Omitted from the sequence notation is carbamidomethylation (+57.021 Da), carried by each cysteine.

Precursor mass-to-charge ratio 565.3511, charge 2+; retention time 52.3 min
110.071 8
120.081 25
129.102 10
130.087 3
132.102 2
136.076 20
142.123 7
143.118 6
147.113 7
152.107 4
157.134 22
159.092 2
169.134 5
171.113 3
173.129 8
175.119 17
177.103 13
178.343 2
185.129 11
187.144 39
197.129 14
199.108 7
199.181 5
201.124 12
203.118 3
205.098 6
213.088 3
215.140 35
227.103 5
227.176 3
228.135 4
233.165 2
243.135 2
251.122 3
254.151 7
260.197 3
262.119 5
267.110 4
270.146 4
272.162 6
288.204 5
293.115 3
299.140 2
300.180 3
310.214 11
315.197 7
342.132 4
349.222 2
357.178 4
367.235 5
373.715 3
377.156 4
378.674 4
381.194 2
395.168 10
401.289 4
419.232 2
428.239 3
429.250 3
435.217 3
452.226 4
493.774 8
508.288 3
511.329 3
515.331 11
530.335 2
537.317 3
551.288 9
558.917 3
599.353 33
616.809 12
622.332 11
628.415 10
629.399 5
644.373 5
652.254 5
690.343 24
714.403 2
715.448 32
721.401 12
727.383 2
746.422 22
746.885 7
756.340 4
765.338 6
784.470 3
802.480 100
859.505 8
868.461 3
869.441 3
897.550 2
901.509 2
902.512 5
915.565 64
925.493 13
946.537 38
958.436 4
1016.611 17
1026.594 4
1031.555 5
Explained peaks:
- 175.119: y1+
- 187.144: a2+
- 197.129: b2-H2O+
- 215.140: b2+
- 288.204: y2+
- 310.214: b3-H2O+
- 349.222: y6-H2O++
- 401.289: y3+
- 515.331: y4+
- 628.415: y5+
- 715.448: y6+
- 784.470: y7-H2O+
- 802.480: y7+
- 897.550: y8-H2O+
- 915.565: y8+
- 1016.611: y9+
Top hit: LTISSLNLLR, near certain
Mods: none | Calculated mass: 1128.6867 Da | Matched intensity: 39% | Cleavages seen: 9 of 9 | Order not shown by the fragments: none
Probable second peptide in the scan: GFGFVNFVSR/2 at m/z 565.30, with b2+ 205.098, b3+ 262.119, y4+ 508.288, y5+ 622.332, y6+ 721.401, y8+ 925.493

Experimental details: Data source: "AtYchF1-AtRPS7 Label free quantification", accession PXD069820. Derived from Arabidopsis thaliana. Digest: trypsin. Peptides were fragmented with HCD and the spectra were recorded on Orbitrap Fusion Lumos.